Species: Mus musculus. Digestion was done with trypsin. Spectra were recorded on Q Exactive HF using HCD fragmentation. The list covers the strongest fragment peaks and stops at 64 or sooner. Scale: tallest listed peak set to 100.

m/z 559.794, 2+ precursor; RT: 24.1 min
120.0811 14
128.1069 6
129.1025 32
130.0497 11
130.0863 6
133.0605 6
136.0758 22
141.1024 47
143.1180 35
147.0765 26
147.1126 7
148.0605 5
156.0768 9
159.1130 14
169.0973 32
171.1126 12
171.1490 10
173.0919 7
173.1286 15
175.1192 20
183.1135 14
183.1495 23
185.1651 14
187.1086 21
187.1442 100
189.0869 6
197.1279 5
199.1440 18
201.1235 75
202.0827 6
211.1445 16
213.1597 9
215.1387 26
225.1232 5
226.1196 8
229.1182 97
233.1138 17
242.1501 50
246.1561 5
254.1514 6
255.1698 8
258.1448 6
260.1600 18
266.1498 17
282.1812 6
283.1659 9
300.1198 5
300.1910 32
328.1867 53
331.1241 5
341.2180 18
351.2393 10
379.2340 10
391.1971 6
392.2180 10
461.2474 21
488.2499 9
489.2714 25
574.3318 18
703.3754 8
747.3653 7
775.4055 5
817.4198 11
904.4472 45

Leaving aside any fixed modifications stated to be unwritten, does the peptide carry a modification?
Negative.

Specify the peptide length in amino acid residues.
A total of 10 residues.

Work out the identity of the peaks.
y1+: 175.1192
a2+: 187.1442
b2-H2O+: 197.1279
b2+: 215.1387
y2+: 246.1561
SNE internal: 331.1241
y4+: 461.2474
y5+: 574.3318
y6+: 703.3754
y7+: 817.4198
y8+: 904.4472

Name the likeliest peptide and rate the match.
TLSNELSQAR
Chance of being right: 99%